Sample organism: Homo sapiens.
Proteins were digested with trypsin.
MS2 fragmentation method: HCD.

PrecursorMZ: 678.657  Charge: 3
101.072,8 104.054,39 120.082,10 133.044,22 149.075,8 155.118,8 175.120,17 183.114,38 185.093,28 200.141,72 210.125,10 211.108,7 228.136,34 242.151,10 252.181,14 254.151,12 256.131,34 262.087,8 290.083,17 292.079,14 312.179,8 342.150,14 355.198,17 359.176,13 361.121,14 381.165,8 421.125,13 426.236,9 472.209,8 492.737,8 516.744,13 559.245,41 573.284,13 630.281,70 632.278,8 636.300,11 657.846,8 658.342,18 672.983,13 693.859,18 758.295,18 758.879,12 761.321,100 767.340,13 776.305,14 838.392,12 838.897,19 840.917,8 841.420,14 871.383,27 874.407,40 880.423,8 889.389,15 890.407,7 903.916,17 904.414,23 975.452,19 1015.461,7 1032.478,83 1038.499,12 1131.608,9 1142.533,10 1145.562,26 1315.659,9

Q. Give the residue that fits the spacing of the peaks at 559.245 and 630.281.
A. The step is 71.036; alanine (A) has residue mass 71.037 and matches it.

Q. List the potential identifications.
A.
1) QVMC[+57.0215]EAGLLGTLMASC[+57.0215]HR (99%)

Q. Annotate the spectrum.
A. 175.12 y1, 312.18 y2, 472.21 y3, 559.25 y4, 630.28 y5, 761.32 y6, 381.17 y6 2+, 874.41 y7, 975.45 y8, 1032.48 y9, 516.74 y9 2+, 1145.56 y10, 573.28 y10 2+, 1315.66 y12, 658.34 y12 2+, 693.86 y13 2+, 838.39 y15 2+, 903.92 y16 2+, 228.14 b2, 359.18 b3, 776.31 b7, 889.39 b8, 1015.46 y9-NH3, 210.13 b2-H2O, 211.11 b2-NH3, 342.15 b3-NH3, 758.30 b7-H2O, 871.38 b8-H2O, 1142.53 b11-H2O, 101.07 a1, 200.14 a2, 672.98 precursor-NH3 3+, 242.15 int. AGL, 262.09 int. C[+57.0215]E-CO, 290.08 int. C[+57.0215]E, 292.08 int. MC[+57.0215], 361.12 int. C[+57.0215]EA, 421.13 int. MC[+57.0215]E, 104.05 immonium M, 133.04 immonium C(cam), 838.90 y15 2+ iso1, 904.41 y16 2+ iso1

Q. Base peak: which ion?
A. Peak at m/z 761.321, assigned y6: the last 6 residues (MASCHR), charge 1+.